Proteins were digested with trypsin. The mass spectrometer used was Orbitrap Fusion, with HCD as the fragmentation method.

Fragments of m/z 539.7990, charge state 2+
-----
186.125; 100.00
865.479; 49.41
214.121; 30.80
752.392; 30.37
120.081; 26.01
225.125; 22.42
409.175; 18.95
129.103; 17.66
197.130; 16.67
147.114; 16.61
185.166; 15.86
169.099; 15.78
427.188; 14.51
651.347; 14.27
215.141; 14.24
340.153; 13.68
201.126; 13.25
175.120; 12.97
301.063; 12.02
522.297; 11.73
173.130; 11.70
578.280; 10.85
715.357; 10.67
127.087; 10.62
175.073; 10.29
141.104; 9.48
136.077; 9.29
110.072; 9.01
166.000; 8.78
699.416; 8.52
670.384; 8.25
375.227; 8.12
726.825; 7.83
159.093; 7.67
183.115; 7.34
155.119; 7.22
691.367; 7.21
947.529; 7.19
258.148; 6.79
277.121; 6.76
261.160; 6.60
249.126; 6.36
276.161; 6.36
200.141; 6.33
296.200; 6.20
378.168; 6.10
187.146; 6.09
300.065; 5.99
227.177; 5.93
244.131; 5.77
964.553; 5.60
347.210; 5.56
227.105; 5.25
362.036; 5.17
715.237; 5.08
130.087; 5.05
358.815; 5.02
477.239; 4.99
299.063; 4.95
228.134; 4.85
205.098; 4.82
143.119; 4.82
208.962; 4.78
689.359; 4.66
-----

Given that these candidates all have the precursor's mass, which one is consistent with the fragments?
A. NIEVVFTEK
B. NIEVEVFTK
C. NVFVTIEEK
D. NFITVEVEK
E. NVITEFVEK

Answer: E, NVITEFVEK. A count of matched b and y ions gives 4 for A, 3 for B, 5 for C, 4 for D and 9 for E.

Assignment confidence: 99%
Explained peaks: 147.114 [y1], 276.161 [y2], 375.227 [y3], 522.297 [y4], 651.347 [y5], 752.392 [y6], 865.479 [y7], 964.553 [y8], 214.121 [b2], 129.103 [y1-H2O], 130.087 [y1-NH3], 258.148 [y2-H2O], 947.529 [y8-NH3], 186.125 [a2], 187.146 [int(IT-CO)], 197.130 [int(IT-H2O)], 215.141 [int(IT)], 249.126 [int(EF-CO)], 277.121 [int(EF)], 378.168 [int(TEF)], 477.239 [int(TEFV)], 120.081 [imm(F)]